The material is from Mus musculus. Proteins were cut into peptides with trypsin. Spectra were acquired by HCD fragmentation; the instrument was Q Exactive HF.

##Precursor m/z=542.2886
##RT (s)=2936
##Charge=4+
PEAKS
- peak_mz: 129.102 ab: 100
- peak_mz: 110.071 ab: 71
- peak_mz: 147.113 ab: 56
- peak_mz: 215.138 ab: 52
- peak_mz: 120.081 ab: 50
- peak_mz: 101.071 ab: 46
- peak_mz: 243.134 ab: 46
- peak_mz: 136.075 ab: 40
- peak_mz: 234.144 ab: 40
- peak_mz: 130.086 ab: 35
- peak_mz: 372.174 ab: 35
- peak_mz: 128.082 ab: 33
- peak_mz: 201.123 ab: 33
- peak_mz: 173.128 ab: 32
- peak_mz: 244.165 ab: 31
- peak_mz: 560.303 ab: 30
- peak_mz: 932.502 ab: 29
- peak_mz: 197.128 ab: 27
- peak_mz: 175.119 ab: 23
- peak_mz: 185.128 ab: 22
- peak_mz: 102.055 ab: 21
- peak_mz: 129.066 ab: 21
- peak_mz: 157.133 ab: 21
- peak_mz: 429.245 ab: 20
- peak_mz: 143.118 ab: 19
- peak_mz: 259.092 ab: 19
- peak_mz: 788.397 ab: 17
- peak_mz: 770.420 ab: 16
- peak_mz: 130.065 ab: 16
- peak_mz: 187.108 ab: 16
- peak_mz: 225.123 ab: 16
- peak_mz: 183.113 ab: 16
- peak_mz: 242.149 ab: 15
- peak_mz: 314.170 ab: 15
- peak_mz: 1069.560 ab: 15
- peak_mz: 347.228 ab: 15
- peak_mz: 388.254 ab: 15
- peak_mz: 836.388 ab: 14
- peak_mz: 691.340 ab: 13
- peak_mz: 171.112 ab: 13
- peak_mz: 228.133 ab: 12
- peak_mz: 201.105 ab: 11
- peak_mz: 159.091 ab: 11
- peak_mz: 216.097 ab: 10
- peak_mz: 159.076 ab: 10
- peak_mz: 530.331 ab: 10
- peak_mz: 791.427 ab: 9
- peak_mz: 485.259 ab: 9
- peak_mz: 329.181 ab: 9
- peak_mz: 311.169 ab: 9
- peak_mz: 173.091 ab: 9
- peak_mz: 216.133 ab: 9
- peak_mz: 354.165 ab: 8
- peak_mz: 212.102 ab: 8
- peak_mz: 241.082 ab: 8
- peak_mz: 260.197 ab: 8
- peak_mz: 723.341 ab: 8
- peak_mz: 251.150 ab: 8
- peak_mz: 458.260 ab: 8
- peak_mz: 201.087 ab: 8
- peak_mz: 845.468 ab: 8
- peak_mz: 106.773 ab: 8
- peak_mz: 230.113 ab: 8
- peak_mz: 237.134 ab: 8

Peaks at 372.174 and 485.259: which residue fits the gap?
Observed 113.085, residue mass 113.084, matched to leucine or isoleucine (L/I).

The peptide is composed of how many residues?
Length: 19 residues.

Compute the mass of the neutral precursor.
Multiplying (m/z − 1.00728) by 4 gives a neutral mass of 2165.125 Da.

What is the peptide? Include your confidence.
#1 IEELNTQVAVHSEQIQISK | high, 99%

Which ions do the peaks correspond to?
129.102  y1-H2O
110.071  immonium H
147.113  y1
215.138  a2
101.071  immonium Q
243.134  b2
234.144  y2
130.086  y1-NH3
372.174  b3
932.502  y8
102.055  immonium E
225.123  b2-H2O
1069.560  y9
347.228  y3
485.259  b4
329.181  LNT internal
311.169  LNT-H2O internal
216.133  y2-H2O
354.165  b3-H2O
458.260  y4-NH3
845.468  y7

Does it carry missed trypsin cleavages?
Count: 0.

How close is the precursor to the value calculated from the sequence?
The deviation from the calculated m/z of 542.2905 is -3.5 ppm.

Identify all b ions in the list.
b2, b3 and b4.